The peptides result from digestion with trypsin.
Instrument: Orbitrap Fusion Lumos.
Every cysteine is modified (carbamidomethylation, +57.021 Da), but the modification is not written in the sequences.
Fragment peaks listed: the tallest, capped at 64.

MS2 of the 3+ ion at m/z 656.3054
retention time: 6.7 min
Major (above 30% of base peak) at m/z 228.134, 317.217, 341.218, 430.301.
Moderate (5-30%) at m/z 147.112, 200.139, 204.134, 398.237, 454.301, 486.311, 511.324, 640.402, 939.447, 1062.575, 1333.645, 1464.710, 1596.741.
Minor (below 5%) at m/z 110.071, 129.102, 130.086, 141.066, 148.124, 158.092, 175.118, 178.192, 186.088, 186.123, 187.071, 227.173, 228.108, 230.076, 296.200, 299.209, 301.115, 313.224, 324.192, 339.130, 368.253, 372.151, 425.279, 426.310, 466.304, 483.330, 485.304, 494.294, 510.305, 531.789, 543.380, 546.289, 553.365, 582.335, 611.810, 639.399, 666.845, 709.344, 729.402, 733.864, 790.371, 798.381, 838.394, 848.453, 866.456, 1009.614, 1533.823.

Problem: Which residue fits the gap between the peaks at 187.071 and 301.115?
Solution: The residue mass of asparagine (N) is 114.043, which matches the gap of 114.044.

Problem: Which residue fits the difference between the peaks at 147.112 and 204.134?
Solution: Subtraction gives 57.022, which matches the residue mass of glycine (G) (57.021).

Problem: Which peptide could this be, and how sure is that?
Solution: ADNAMNQCPVHFIQHGK - 0.99

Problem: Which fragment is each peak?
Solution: 204.134 y2, 1062.575 y9, 1333.645 y11-NH3, 1464.710 y12, 147.112 y1, 301.115 b3, 798.381 y13++, 129.102 y1-H2O, 611.810 y10++, 110.071 imm. H, 866.456 y7, 187.071 b2, 372.151 b4, 186.123 y2-H2O, 729.402 y6, 130.086 y1-NH3, 531.789 y9++, 582.335 y5

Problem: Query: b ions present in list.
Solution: b2, b3 and b4.

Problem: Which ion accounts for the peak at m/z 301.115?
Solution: The m/z 301.115 peak is b3, meaning the first 3 residues (ADN), charge 1+.

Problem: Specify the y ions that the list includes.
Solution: y1, y2, y5, y6, y7, y9, y10, y12 and y13.